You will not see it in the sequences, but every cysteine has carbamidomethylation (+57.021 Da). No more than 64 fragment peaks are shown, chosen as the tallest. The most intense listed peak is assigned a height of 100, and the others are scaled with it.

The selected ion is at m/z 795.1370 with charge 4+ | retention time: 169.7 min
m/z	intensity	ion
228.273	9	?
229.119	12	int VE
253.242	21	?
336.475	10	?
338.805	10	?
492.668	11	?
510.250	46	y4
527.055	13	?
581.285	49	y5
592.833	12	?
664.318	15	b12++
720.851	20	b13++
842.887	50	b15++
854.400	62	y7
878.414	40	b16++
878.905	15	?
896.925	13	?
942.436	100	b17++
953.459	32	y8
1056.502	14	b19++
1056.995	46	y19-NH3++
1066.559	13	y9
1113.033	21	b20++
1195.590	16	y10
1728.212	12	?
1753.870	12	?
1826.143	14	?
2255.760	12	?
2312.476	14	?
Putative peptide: NRVDFDMAVHAALEDAQVELVCLAGFMR
Confidence: fairly confident, 90%
Alternative assignments: n/a
Molecular formula: C137H217N39O42S3; Precursor mass error: -0.5 ppm; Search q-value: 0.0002; Source protein: Trifunctional purine biosynthetic protein adenosine-3 (NEMVEDRAFT_v1g114087, A7SD96); Order taken from the database: N1-A12, E14-D15, C22-L23, G25-R28

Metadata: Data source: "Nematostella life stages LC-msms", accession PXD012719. The biological source of the sample is Nematostella vectensis. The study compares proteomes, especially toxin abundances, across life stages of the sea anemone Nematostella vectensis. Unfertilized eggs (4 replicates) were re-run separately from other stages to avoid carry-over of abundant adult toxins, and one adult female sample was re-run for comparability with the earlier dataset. Cleavage enzyme: trypsin. Instrument used: Q Exactive. Fragmentation used: HCD.